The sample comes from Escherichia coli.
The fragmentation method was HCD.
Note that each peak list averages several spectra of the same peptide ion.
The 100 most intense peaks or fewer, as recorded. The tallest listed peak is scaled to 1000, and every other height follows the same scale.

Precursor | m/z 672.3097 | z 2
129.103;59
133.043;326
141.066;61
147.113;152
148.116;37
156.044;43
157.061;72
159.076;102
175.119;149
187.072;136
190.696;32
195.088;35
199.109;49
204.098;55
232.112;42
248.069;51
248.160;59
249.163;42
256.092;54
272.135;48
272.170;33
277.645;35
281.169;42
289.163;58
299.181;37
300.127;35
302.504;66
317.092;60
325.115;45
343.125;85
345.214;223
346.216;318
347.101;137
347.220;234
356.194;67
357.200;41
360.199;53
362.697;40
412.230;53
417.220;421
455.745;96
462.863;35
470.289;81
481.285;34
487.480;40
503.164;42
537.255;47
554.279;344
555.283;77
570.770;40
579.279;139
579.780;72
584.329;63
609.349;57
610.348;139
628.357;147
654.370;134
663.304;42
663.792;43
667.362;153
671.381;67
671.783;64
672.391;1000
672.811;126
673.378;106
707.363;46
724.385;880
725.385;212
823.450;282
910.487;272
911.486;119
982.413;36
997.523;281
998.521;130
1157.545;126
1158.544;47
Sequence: GEC(+57.02)SSVGLHGANR [0.99]
Modifications: carbamidomethylation on C3
Elemental formula: C52H86N20O20S
Monoisotopic mass: 1342.6048 Da
Explained intensity: 54%
Backbone bonds with an ion: 11 of 12
Protein match: Fumarate reductase flavoprotein subunit (frdA, P00363)
Location: 379-391
Taxon: Escherichia coli
Labelled peaks: 724.39 y7; 417.22 y4; 554.28 y5; 133.04 immonium C(cam); 823.45 y8; 997.52 y10; 910.49 y9; 725.39 y7 isotope; 667.36 y6; 175.12 y1; 579.28 y11 2+; 347.10 b3; 187.07 b2; 998.52 y10 isotope; 1157.55 y11; 911.49 y9 isotope; 159.08 a2; 455.75 y9 2+; 555.28 y5 isotope; 579.78 y11 2+ isotope; 289.16 y2; 360.20 y3; 412.23 y8 2+; 248.07 int C(+57.02)S; 272.14 y2-NH3; 537.26 y5-NH3; 1158.54 y11 isotope; 707.36 y7-NH3; 663.79 p-NH3 2+; 663.30 p-H2O 2+; 362.70 y7 2+; 570.77 y11-NH3 2+; 195.09 int HG